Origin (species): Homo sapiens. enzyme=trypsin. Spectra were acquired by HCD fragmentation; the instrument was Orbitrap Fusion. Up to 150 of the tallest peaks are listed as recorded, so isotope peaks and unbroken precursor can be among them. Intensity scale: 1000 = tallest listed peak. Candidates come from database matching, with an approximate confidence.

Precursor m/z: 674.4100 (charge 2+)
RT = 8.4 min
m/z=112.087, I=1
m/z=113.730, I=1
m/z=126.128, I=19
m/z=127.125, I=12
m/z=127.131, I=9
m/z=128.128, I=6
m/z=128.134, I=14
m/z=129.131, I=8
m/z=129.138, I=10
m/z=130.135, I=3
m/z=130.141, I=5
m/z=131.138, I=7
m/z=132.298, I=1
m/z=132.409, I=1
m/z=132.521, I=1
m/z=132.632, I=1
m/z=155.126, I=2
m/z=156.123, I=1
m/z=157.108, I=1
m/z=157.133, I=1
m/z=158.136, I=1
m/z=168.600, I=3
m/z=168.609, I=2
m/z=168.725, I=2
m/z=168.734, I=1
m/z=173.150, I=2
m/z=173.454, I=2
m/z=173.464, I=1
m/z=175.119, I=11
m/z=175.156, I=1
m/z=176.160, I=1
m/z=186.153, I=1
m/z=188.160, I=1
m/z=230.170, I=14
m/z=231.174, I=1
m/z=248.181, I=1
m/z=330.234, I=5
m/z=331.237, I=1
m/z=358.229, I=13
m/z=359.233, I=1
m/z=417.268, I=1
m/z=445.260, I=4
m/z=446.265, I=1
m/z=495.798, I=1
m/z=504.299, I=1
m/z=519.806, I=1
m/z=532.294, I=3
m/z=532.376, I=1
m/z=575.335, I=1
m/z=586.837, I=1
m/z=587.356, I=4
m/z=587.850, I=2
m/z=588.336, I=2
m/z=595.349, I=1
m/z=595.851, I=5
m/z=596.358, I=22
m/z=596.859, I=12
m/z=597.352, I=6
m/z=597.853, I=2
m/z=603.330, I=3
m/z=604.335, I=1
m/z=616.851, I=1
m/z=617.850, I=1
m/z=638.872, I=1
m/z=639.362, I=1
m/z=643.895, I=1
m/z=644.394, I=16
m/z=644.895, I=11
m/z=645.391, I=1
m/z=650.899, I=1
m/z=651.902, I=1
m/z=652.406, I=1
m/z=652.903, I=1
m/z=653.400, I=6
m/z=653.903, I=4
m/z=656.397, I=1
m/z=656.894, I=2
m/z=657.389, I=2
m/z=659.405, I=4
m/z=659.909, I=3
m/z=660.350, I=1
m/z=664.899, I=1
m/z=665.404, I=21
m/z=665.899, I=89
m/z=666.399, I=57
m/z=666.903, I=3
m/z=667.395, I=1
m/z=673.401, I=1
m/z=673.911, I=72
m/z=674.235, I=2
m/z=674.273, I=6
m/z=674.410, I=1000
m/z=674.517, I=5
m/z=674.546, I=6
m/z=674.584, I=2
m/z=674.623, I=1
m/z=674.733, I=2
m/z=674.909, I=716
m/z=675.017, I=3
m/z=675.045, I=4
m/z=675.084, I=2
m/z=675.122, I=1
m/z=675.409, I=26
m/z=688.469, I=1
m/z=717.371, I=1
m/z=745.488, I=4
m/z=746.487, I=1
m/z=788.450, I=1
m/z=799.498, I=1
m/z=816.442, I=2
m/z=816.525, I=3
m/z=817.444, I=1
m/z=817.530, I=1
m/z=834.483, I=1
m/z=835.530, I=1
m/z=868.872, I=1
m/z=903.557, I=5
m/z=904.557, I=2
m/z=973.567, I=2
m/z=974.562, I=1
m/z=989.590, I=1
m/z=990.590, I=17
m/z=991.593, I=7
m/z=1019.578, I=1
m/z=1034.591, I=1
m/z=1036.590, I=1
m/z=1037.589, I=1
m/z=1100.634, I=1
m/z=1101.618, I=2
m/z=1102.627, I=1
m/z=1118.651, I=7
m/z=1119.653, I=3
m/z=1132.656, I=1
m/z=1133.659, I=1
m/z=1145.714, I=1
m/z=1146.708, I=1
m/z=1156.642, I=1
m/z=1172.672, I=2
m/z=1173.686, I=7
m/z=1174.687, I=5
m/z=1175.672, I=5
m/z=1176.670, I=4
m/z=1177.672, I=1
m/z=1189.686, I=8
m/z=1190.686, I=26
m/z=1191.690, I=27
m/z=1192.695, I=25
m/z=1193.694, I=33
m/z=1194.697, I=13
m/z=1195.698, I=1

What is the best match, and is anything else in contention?
(+229.16)-QSSAGGVK(+229.16)R (0.99)

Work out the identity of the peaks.
112.087 → imm(R-NH3)
126.128 → reporter ion
127.125 → reporter ion
127.131 → reporter ion
128.128 → reporter ion
128.134 → reporter ion
129.131 → reporter ion
129.138 → reporter ion
130.135 → reporter ion
130.141 → reporter ion
131.138 → reporter ion
157.108 → y1-H2O
175.119 → y1
230.170 → whole tag
231.174 → whole tag+i
330.234 → a1
331.237 → a1+i
358.229 → b1
359.233 → b1+i
417.268 → a2
445.260 → b2
446.265 → b2+i
495.798 → y8²⁺
504.299 → a3
532.294 → b3
532.376 → y2
575.335 → a4
587.356 → b8²⁺
603.330 → b4
604.335 → b4+i
660.350 → b5
665.404 → parent-H2O²⁺
665.899 → parent-NH3²⁺
666.399 → parent-NH3²⁺+i
666.903 → parent-NH3²⁺+2i
674.410 → parent²⁺
688.469 → y4
717.371 → b6
745.488 → y5
746.487 → y5+i
788.450 → a7
799.498 → y6-NH3
816.442 → b7
816.525 → y6
817.444 → b7+i
817.530 → y6+i
903.557 → y7
904.557 → y7+i
973.567 → y8-NH3
974.562 → y8-NH3+i
990.590 → y8
991.593 → y8+i

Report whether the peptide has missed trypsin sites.
Missed after K8; count 1.

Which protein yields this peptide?
Sperm protein associated with the nucleus on the X chromosome A (SPANXA1, Q9NS26), residues 4 to 12; it is shared, with other genes numbering 2.

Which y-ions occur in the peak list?
y1, y2, y4, y5, y6, y7 and y8.

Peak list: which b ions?
b1, b2, b3, b4, b5, b6, b7 and b8.